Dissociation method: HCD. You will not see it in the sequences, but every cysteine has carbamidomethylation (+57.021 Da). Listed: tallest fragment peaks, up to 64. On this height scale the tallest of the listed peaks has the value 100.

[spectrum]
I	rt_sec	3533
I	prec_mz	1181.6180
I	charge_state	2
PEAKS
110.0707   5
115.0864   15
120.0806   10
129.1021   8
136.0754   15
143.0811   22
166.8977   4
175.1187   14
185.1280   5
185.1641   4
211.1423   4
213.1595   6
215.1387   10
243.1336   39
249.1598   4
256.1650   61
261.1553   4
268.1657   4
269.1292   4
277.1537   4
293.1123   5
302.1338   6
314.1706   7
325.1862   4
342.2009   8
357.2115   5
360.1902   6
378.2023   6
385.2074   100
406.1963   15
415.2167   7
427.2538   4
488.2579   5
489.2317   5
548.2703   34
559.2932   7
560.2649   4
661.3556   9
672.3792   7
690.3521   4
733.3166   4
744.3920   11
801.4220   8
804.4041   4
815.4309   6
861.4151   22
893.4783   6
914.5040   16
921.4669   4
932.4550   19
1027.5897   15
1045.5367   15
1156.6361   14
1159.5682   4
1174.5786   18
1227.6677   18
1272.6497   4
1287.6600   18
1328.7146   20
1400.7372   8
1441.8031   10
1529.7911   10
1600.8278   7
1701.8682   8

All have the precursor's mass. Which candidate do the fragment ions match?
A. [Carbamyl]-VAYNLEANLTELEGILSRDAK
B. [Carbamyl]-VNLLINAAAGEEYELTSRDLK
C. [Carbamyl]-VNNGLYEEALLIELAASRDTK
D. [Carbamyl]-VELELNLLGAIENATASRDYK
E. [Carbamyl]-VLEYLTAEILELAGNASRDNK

Candidate E: [Carbamyl]-VLEYLTAEILELAGNASRDNK. Count of matched b and y ions: 3 for A, 1 for B, 1 for C, 2 for D and 16 for E.

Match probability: 99%
Peaks accounted for:
* 261.1553 = y2
* 690.3521 = y6
* 861.4151 = y8
* 932.4550 = y9
* 1045.5367 = y10
* 1174.5786 = y11
* 1287.6600 = y12
* 1400.7372 = y13
* 1529.7911 = y14
* 1600.8278 = y15
* 1701.8682 = y16
* 143.0811 = b1
* 256.1650 = b2
* 385.2074 = b3
* 548.2703 = b4
* 661.3556 = b5
* 129.1021 = y1-H2O
* 744.3920 = b6-H2O
* 815.4309 = b7-H2O
* 115.0864 = a1
* 357.2115 = a3
* 185.1280 = int LA
* 215.1387 = int LT
* 243.1336 = int LE
* 249.1598 = int YL-CO
* 277.1537 = int YL
* 293.1123 = int EY
* 302.1338 = int TAE
* 314.1706 = int AEI
* 360.1902 = int YLT-H2O
* 378.2023 = int YLT
* 406.1963 = int LEY
* 415.2167 = int LTAE
* 427.2538 = int AEIL
* 136.0754 = imm. Y